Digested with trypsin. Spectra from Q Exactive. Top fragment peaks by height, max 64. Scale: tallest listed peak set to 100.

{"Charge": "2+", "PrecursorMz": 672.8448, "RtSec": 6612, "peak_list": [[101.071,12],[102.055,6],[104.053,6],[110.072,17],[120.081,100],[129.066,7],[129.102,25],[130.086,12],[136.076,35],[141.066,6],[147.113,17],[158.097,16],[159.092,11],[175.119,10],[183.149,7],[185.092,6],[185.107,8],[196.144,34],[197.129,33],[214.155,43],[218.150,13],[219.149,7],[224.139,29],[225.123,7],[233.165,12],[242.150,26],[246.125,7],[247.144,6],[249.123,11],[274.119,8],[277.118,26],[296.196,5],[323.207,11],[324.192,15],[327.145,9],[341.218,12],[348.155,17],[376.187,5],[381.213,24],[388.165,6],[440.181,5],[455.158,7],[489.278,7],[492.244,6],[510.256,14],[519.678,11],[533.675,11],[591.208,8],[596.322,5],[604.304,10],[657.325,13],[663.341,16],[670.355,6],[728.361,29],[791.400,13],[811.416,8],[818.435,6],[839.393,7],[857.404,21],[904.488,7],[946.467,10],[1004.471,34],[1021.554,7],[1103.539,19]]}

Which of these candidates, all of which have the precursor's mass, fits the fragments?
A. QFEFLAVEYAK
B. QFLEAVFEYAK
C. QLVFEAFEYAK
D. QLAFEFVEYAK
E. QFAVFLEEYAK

(C)
Series b and y, matched ions: 4 for A, 5 for B, 11 for C, 6 for D and 4 for E.

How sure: near certain, 99%
Peak labels: immonium F 120.081 | a2 214.155 | immonium Y 136.076 | y8 1004.471 | y6 728.361 | b2-18 224.139 | b2 242.150 | int(FE) 277.118 | y1-18 129.102 | y3 381.213 | y7 857.404 | y9 1103.539 | int(FEA) 348.155 | y1 147.113 | b3-17 324.192 | y4 510.256 | y5 657.325 | y2 218.150 | y1-17 130.086 | a1 101.071 | b3 341.218 | b3-18 323.207 | int(FE-28) 249.123 | b8-18 946.467 | b2-17 225.123 | y7-18 839.393 | int(VF-28) 219.149 | int(VF) 247.144 | immonium E 102.055 | y4-18 492.244 | b6-18 670.355 | int(VFE) 376.187 | int(FEY) 440.181